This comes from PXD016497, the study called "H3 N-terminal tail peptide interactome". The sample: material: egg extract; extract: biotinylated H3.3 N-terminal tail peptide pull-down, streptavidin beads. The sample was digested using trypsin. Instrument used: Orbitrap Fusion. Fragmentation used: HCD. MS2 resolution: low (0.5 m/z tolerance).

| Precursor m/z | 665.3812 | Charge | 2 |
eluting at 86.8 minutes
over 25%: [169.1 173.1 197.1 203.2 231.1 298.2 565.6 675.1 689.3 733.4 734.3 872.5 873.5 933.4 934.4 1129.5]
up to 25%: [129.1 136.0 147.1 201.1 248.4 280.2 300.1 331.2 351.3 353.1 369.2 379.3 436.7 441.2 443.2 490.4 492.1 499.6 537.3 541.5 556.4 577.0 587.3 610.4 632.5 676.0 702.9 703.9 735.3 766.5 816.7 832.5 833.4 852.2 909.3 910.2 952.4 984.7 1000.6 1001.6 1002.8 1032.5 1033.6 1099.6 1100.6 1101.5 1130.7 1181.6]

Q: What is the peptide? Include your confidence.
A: SLPVTVPVWGFK
ID confidence: almost certain, 99%

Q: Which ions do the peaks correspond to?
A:
mz,ion
129.1,y1-H2O
147.1,y1
173.1,a2
201.1,b2
280.2,b3-H2O
298.2,b3
351.3,y3
369.2,a4
379.3,b4-H2O
537.3,y4
565.6,y10 2+
733.4,y6
734.3,y6 isotope
832.5,y7
933.4,y8
934.4,y8 isotope
1032.5,y9
1033.6,y9 isotope
1129.5,y10
1130.7,y10 isotope

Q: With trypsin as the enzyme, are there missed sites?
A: The peptide contains none.

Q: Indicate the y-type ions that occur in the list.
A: y1, y3, y4, y6, y7, y8, y9 and y10.